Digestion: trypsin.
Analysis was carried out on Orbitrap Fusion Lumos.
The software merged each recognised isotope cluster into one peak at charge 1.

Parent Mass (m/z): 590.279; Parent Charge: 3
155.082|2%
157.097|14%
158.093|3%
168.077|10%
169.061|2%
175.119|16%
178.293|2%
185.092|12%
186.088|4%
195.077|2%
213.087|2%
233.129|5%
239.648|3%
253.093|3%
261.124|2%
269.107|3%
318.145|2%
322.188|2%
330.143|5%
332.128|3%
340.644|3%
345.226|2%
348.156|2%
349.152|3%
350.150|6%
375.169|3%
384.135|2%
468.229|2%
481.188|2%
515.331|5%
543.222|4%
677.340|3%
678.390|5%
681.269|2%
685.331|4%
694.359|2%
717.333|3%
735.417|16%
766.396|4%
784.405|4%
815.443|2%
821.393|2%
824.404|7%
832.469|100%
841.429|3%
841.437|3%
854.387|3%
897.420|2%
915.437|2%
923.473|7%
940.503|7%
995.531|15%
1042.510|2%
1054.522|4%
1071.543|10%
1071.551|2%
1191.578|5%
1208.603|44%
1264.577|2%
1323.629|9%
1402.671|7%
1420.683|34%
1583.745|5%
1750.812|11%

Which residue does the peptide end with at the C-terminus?
R, that is, arginine.

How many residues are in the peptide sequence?
The peptide has 14 residues.

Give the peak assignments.
y(1) 175.119
y(3)²⁺ 239.648
y(5) 694.359
y(6) 841.429
y(7) 940.503
y(8) 1071.543
y(9) 1208.603
y(10) 1323.629
y(11) 1420.683
y(12) 1583.745
b(2) 186.088
b(3) 349.152
y(5)-NH3 677.340
y(6)-NH3 824.404
y(7)-NH3 923.473
y(8)-NH3 1054.522
y(9)-NH3 1191.578
y(11)-H2O 1402.671
b(2)-H2O 168.077
b(2)-NH3 169.061
b(3)-NH3 332.128
b(5)-H2O 543.222
b(6)-NH3 681.269
b(6)-H2O²⁺ 340.644
a(2) 158.093
int PD-CO 185.092
int PD 213.087
int YP-CO 233.129
int DH 253.093
int YP 261.124
int HM 269.107
int GYP 318.145
int DHM 384.135
int PDHM 481.188

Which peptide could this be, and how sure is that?
QGYPDHMVFSEFRR, 0.99

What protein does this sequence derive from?
Unconventional myosin-XVIIIa (MYO18A, Q92614, Homo sapiens), residues 1110 to 1123; the same sequence is also encoded elsewhere (other genes: 1).

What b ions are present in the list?
b2 and b3.